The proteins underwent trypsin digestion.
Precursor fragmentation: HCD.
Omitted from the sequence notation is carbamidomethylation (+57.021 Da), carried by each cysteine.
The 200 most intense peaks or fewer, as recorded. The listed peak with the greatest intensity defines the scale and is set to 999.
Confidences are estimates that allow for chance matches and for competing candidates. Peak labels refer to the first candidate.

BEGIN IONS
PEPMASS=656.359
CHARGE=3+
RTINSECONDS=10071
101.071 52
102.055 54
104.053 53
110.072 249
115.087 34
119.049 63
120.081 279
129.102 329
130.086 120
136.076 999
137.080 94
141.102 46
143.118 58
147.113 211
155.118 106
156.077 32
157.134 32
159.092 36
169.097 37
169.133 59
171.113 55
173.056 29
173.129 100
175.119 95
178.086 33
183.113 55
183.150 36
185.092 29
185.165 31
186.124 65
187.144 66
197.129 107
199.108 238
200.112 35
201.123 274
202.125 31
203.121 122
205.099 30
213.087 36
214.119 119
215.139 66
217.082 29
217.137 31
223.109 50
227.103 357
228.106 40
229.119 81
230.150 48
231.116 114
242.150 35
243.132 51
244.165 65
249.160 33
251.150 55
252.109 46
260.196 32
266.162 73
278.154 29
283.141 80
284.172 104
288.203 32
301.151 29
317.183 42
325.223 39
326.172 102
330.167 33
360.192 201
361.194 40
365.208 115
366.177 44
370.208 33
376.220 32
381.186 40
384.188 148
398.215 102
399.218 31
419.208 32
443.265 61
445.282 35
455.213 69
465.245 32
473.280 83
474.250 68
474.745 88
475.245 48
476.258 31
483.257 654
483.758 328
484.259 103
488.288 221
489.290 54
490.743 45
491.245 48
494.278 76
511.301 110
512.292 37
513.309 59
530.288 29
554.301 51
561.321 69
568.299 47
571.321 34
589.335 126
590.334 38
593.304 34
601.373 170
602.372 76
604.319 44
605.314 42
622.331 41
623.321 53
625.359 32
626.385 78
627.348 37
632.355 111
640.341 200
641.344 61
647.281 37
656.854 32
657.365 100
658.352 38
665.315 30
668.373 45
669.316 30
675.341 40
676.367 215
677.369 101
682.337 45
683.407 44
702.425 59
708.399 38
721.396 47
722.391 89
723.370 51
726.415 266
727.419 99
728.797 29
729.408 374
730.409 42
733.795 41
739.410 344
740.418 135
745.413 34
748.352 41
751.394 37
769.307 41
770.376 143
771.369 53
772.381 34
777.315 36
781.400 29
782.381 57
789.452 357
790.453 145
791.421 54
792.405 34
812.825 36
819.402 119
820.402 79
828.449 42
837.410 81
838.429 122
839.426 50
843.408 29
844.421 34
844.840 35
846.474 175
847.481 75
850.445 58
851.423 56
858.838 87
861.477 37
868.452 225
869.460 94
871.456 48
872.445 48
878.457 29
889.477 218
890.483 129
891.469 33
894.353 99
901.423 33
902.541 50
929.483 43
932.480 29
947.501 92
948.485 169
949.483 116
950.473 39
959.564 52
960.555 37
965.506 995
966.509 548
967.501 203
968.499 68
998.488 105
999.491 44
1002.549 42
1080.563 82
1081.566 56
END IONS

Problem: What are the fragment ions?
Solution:
147.113,y1
284.172,y2
398.215,y3
511.301,y4
640.341,y5
739.410,y6
370.208,y6^2+
868.452,y7
965.506,y8
483.257,y8^2+
214.119,b2
301.151,b3
530.288,b5
627.348,b6
726.415,b7
889.477,b8
129.102,y1-H2O
130.086,y1-NH3
266.162,y2-H2O
381.186,y3-NH3
494.278,y4-NH3
622.331,y5-H2O
623.321,y5-NH3
721.396,y6-H2O
722.391,y6-NH3
850.445,y7-H2O
851.423,y7-NH3
947.501,y8-H2O
948.485,y8-NH3
474.250,y8-H2O^2+
474.745,y8-NH3^2+
283.141,b3-H2O
384.188,b4-H2O
708.399,b7-H2O
872.445,b8-NH3
186.124,a2
169.133,int PV-CO
173.129,int IS-CO
183.113,int IS-H2O
197.129,int PV
199.108,int PE-CO
201.123,int IS
215.139,int EL-CO
227.103,int PE
229.119,int EV
230.150,int TK
243.132,int EL
252.109,int NH
317.183,int STK
325.223,int KPV
326.172,int PEV
360.192,int PVY
455.213,int PEVE
473.280,int PVYI
488.288,int KPVY
568.299,int PEVEL
682.337,int PEVELN
102.055,immonium E
110.072,immonium H
136.076,immonium Y
137.080,immonium Y isotope
200.112,int PE-CO isotope
202.125,int IS isotope
228.106,int PE isotope
361.194,int PVY isotope
399.218,y3 isotope
475.245,y8-NH3^2+ isotope
483.758,y8^2+ isotope
484.259,y8^2+ 2nd isotope
489.290,int KPVY isotope
641.344,y5 isotope
727.419,b7 isotope
740.418,y6 isotope
869.460,y7 isotope
890.483,b8 isotope
949.483,y8-NH3 isotope
966.509,y8 isotope

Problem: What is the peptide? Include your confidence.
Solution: [Carbamyl]-GISTKPVYIPEVELNHK
Certainty: very strong, 99%
Close rivals: none in contention

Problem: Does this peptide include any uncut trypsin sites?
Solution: None present.